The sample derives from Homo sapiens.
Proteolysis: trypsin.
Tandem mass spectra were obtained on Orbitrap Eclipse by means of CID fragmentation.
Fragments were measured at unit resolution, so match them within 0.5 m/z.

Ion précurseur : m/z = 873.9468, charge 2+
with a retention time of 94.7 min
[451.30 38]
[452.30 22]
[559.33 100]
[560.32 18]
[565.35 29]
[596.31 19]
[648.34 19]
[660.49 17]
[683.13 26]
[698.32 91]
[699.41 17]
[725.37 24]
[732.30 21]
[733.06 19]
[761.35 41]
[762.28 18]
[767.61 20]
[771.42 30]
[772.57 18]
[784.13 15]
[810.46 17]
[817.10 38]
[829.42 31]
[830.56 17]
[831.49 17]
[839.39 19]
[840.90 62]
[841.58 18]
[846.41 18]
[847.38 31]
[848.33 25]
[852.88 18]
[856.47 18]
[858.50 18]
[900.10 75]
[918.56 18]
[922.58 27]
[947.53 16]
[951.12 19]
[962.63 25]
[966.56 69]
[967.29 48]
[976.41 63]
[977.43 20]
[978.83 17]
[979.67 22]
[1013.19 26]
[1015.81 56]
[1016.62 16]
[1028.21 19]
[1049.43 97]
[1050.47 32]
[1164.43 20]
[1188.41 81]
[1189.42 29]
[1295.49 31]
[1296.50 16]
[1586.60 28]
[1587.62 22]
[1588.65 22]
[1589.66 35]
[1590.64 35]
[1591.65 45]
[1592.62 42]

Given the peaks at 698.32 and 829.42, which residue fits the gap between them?
The residue mass of methionine (M) is 131.04, which matches the gap of 131.10.

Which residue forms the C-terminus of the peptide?
Arginine (R)

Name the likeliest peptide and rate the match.
(tmtpro)-FMDMFPDASLIR, 99%

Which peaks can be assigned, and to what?
559.33 is y5, 1049.43 is y9, 698.32 is b3, 1188.41 is b7, 976.41 is b5, 1050.47 is y9 13C, 829.42 is b4, 1295.49 is y11, 771.42 is y7, 565.35 is b2-H2O, 1189.42 is b7 13C, 1164.43 is y10, 977.43 is b5 13C, 648.34 is y11++, 560.32 is y5 13C, 918.56 is y8, 772.57 is y7 13C, 830.56 is b4 13C, 699.41 is b3 13C, 1296.50 is y11 13C

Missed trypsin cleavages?
None.

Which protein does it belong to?
ATP-dependent RNA helicase SUPV3L1, mitochondrial (SUPV3L1, Q8IYB8), residues 645 to 656.